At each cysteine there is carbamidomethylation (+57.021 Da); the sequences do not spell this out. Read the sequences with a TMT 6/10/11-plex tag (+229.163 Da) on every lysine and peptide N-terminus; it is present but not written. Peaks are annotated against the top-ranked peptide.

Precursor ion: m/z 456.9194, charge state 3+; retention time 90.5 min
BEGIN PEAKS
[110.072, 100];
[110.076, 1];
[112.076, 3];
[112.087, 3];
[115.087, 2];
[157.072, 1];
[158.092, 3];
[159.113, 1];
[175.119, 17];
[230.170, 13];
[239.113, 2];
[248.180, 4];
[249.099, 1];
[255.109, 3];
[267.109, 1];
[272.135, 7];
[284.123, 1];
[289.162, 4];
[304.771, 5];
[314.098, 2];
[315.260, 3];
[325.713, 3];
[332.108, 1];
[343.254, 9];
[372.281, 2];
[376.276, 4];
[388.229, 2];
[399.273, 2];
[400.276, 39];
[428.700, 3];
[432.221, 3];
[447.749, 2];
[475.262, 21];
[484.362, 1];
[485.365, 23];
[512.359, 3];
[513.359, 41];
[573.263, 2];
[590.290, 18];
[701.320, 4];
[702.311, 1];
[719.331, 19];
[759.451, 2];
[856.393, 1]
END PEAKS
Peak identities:
175.119  y1 +R
289.162  y2 +N
388.229  y3 +V
475.262  y4 +S
590.290  y5 +D
719.331  y6 +E
856.393  y7 +H
428.700  y7^2+
343.254  b1 +L
400.276  b2 +G
513.359  b3 +I
325.713  b4^2+ +H
447.749  b6^2+ +ED
158.092  y1-NH3
272.135  y2-NH3
573.263  y5-NH3
701.320  y6-H2O
702.311  y6-NH3
315.260  a1
372.281  a2
485.365  a3
239.113  int HE-CO
249.099  int HE-H2O
267.109  int HE
314.098  int EDS-H2O
332.108  int EDS
110.072  immonium H
112.087  immonium R-NH3
230.170  tag ion
Suggested sequence: LGIHEDSVNR (0.99)
Modifications: only the fixed ones
Molecular formula: C55[13C]4H98N17[15N]O19
Precursor mass error: +0.3 ppm
Backbone bonds with an ion: 9 of 9
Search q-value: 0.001
Observed mass: 1367.736 Da
Order taken from the database: none

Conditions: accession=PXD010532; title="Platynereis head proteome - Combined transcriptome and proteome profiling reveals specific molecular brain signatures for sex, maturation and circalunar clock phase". Sample species: Platynereis dumerilii. Experimental condition: material: head; time: immature; mixed in run: new moon and free-running full moon, immature heads. Proteolytic enzyme: trypsin. Spectra were acquired by HCD fragmentation; the instrument was Q Exactive.